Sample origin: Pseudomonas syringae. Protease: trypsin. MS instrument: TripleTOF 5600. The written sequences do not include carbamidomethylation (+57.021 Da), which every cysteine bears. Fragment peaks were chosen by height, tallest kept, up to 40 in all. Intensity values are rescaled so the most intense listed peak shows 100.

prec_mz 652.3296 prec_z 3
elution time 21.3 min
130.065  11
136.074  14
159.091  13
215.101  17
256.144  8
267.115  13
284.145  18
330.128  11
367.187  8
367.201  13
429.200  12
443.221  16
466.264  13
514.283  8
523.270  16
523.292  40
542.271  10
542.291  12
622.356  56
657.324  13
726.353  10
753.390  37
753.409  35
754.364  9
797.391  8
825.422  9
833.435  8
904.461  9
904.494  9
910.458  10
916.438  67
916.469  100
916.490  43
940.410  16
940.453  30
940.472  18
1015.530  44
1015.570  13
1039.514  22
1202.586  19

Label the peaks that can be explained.
- 136.074: Y immonium
- 159.091: W immonium
- 215.101: b2
- 367.201: y3
- 429.200: b4
- 466.264: y4
- 523.292: y5
- 542.291: b5
- 622.356: y6
- 753.390: y7
- 754.364: b7
- 916.469: y8
- 940.453: b8
- 1015.530: y9
- 1039.514: b9
- 1202.586: b10

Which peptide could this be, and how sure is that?
VDVDIDPWVYMVGVGYK
Estimated probability: 99%